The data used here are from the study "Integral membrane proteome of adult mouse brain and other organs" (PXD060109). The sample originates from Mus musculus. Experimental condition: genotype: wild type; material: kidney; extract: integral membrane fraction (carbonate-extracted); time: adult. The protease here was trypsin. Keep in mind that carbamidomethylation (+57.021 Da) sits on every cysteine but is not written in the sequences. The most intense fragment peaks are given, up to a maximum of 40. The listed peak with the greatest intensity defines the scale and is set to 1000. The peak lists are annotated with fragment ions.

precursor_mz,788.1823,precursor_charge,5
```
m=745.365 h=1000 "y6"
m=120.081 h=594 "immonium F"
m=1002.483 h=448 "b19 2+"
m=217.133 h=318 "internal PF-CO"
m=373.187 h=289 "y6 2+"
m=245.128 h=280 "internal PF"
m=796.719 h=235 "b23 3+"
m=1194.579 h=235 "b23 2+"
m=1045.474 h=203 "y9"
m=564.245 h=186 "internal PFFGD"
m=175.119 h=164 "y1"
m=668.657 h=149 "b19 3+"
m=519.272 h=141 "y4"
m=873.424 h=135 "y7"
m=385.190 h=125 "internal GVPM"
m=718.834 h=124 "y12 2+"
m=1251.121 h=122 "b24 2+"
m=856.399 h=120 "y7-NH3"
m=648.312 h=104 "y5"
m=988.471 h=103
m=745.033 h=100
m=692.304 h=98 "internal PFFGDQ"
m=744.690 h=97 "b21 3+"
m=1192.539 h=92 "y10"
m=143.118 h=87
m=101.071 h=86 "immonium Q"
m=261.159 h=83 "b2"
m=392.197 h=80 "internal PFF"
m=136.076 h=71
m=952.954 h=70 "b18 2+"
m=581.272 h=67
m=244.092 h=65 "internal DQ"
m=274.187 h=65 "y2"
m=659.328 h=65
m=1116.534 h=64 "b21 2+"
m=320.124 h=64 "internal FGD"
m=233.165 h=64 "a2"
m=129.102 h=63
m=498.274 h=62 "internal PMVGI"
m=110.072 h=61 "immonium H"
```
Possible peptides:
1. LFVTHGGMNSVMEAVHHGVPMVGIPFFGDQPENMVR: highly likely, 90%
Calculated mass: 3935.8732 Da; Error: +0.5 ppm; Share of listed intensity explained: 92%; Backbone bonds with an ion: 14 of 35; From protein: UDP-glucuronosyltransferase 3A1 (Ugt3a1, Q3UP75); Location: 365-400; Organism: Mus musculus; Precursor neutral mass: 3935.875 Da